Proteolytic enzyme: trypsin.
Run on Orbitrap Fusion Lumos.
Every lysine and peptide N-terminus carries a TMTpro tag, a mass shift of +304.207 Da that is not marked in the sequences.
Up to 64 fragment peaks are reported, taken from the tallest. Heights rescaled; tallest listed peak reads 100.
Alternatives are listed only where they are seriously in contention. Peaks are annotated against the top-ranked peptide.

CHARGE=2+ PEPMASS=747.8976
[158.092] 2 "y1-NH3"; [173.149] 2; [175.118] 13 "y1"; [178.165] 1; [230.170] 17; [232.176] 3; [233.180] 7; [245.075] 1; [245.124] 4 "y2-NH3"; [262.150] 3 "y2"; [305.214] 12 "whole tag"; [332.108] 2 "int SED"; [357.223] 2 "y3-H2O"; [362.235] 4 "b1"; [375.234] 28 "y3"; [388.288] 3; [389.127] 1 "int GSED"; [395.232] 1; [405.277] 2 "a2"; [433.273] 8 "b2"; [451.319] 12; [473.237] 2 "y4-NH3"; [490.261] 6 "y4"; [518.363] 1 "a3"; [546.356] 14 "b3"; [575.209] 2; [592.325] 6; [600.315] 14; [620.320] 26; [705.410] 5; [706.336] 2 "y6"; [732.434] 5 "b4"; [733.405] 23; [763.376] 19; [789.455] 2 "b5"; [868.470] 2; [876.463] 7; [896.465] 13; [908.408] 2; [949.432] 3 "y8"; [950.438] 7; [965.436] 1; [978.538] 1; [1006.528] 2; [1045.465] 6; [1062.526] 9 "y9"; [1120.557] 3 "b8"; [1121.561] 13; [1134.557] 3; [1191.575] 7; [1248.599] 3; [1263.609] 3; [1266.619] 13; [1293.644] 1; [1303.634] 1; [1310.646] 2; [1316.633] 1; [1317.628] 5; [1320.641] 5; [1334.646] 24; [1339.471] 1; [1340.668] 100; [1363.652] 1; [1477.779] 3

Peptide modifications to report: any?
Modifications to report: none.

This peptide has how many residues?
It has 11 residues.

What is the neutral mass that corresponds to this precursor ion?
Take the m/z, subtract 1.00728, multiply what remains by 2, and you get 1493.781 Da.

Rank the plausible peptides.
GALWGSEDISR 99%